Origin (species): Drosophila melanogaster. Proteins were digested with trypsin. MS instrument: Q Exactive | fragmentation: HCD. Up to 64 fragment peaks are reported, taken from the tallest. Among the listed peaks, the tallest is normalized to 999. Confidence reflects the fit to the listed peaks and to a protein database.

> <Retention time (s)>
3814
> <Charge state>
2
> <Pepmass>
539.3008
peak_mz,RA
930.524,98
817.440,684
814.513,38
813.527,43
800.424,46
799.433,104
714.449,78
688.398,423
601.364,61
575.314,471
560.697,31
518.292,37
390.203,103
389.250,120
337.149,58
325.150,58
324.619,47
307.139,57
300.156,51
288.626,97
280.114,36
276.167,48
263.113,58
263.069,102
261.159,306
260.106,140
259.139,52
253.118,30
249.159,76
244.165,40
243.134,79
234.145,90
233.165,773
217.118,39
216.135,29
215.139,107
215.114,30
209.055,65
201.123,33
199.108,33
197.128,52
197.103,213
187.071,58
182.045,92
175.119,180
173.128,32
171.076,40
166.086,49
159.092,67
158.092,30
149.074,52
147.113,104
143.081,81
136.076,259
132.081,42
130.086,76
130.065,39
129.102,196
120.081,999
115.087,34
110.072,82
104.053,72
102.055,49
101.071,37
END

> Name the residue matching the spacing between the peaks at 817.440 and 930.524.
Subtraction gives 113.084, which matches the residue mass of leucine or isoleucine (L/I) (113.084).

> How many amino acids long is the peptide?
Length: 9 residues.

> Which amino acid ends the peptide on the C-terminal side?
Arginine, written R.

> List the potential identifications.
1) FLEIGEITR, 0.99

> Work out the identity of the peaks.
102.06 (imm(E)), 120.08 (imm(F)), 158.09 (y1-NH3), 175.12 (y1), 187.07 (GE internal), 197.13 (IT-H2O internal), 215.14 (IT internal), 233.17 (a2), 243.13 (LE internal), 259.14 (y2-NH3), 261.16 (b2), 276.17 (y2), 300.16 (EIG internal), 389.25 (y3), 390.20 (b3), 518.29 (y4), 575.31 (y5), 688.40 (y6), 799.43 (y7-H2O), 817.44 (y7), 930.52 (y8)

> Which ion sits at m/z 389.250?
The peak at m/z 389.250 is assigned to y3, which represents the last 3 residues (ITR), charge 1+.

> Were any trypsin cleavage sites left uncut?
Missed cleavages: none.

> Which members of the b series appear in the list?
b2 and b3.

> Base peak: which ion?
The identity of the m/z 120.081 peak is imm(F): the immonium ion of phenylalanine.